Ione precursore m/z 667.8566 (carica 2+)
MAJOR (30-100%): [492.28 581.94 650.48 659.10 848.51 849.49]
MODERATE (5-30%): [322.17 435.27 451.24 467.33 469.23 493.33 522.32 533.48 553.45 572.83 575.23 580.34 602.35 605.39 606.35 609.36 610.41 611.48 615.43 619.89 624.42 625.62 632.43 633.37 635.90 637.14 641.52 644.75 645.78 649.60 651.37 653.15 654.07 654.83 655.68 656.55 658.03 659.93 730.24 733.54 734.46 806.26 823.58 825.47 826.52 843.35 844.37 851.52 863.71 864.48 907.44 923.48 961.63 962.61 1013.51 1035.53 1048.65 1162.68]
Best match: ATGGSIDQLGLFR (prob. 0.99)
Precursor mass error: -0.3 ppm
Share of listed intensity explained: 53%
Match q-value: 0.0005
Order taken from the database: F12-R13
Fragment assignments: 322.17 = y2, 435.27 = y3, 492.28 = y4, 605.39 = y5, 733.54 = y6, 848.51 = y7, 961.63 = y8, 1048.65 = y9, 553.45 = y10(2+), 1162.68 = y11, 581.94 = y11(2+), 632.43 = y12(2+), 602.35 = b7, 730.24 = b8, 843.35 = b9, 1013.51 = b11, 469.23 = b6-18, 825.47 = b9-18, 659.10 = precursor-18(2+), 493.33 = y4 13C, 606.35 = y5 13C, 734.46 = y6 13C, 844.37 = b9 13C, 849.49 = y7 13C, 962.61 = y8 13C

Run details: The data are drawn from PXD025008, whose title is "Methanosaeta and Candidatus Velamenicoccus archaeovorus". Sample details: run type: fraction series; organism: Methanosaeta and Candidatus Velamenicoccus archaeovorus (enrichment culture); material: cells; medium: methanogenic medium with limonene as carbon source; fraction: gel slice 02. The sample was digested using trypsin. Instrument = LTQ Orbitrap Velos; fragmentation = CID. Fragment tolerance: 0.5 m/z.